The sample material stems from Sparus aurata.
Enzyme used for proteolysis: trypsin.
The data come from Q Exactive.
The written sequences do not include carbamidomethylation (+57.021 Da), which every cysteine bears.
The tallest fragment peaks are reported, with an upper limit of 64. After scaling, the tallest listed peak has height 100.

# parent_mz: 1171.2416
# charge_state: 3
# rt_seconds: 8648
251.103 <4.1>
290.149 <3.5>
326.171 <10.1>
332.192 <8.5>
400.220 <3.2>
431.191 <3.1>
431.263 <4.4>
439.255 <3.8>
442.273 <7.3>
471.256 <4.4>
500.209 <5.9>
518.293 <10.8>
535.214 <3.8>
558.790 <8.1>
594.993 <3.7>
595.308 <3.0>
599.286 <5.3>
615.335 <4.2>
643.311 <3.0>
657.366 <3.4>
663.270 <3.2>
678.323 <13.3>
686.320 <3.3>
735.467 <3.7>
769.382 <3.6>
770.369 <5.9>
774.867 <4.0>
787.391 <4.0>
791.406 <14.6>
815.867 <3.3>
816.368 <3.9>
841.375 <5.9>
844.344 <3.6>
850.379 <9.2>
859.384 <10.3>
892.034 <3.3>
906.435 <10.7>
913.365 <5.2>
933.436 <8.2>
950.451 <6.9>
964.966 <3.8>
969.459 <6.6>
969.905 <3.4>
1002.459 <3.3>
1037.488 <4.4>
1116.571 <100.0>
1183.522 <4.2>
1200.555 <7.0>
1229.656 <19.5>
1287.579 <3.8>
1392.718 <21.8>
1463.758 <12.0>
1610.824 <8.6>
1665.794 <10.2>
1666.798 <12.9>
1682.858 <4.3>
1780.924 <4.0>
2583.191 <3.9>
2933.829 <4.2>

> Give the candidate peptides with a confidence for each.
VVGNTTSGAYSYSSQQSLAFAYLPLDLCSVGQK (0.99)

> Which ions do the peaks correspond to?
m/z 332.192: y(3)
m/z 431.263: y(4)
m/z 518.293: y(5)
m/z 678.323: y(6)
m/z 791.406: y(7)
m/z 906.435: y(8)
m/z 1116.571: y(10)
m/z 558.790: y(10)^2+
m/z 1229.656: y(11)
m/z 615.335: y(11)^2+
m/z 1392.718: y(12)
m/z 1463.758: y(13)
m/z 1610.824: y(14)
m/z 471.256: b(5)
m/z 787.391: b(9)
m/z 950.451: b(10)
m/z 1037.488: b(11)
m/z 1200.555: b(12)
m/z 1287.579: b(13)
m/z 769.382: b(9)-H2O
m/z 770.369: b(9)-NH3
m/z 933.436: b(10)-NH3
m/z 1183.522: b(12)-NH3
m/z 251.103: int YS
m/z 290.149: int AFA
m/z 326.171: int PLD
m/z 400.220: int QSLA
m/z 431.191: int SSQQ
m/z 439.255: int LPLD
m/z 599.286: int PLDLC
m/z 686.320: int PLDLCS